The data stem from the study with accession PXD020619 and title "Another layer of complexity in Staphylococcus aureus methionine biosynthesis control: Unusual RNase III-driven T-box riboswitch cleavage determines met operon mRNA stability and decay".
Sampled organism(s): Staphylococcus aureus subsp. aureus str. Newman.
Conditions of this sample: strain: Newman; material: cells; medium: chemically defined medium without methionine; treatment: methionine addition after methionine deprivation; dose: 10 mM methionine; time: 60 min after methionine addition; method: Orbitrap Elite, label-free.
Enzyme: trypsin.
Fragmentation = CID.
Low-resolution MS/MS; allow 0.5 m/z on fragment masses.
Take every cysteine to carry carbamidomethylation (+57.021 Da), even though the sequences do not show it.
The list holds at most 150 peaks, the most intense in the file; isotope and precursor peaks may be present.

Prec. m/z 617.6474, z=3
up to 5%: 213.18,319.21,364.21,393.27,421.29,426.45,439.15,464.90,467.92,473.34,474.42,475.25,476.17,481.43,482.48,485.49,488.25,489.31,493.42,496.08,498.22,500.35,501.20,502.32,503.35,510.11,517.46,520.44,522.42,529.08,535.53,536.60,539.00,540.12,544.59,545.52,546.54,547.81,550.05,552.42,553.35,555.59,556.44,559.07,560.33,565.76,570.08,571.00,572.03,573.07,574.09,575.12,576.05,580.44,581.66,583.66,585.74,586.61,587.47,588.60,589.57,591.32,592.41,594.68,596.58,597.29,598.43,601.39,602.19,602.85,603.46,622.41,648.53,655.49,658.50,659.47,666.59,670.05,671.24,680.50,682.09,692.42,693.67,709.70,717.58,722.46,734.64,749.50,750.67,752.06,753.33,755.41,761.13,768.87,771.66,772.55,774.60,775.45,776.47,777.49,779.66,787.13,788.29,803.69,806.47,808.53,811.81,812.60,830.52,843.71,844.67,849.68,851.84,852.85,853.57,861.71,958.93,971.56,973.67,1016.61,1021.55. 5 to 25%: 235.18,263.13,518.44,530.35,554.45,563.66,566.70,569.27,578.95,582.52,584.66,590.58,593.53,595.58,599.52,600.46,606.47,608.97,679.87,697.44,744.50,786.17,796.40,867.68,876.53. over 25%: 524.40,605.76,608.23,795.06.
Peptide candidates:
- VYTEDGKIDNGYIHVK	0.99
Mods: none | Formula: C83H127N21O27 | Matched intensity: 31% | Taxon: Staphylococcus aureus | Observed mass: 1849.920 Da | Stretches of unproven order: G6-D9, N10-G11, Y12-K16
Identified fragments: 263.13 [b2]; 524.40 [y14-H2O^3+]; 608.23 [b5]; 659.47 [y5]; 679.87 [y12^2+]; 744.50 [y13^2+]; 786.17 [y14-H2O^2+]; 795.06 [y14^2+]; 830.52 [y7]; 876.53 [y15^2+]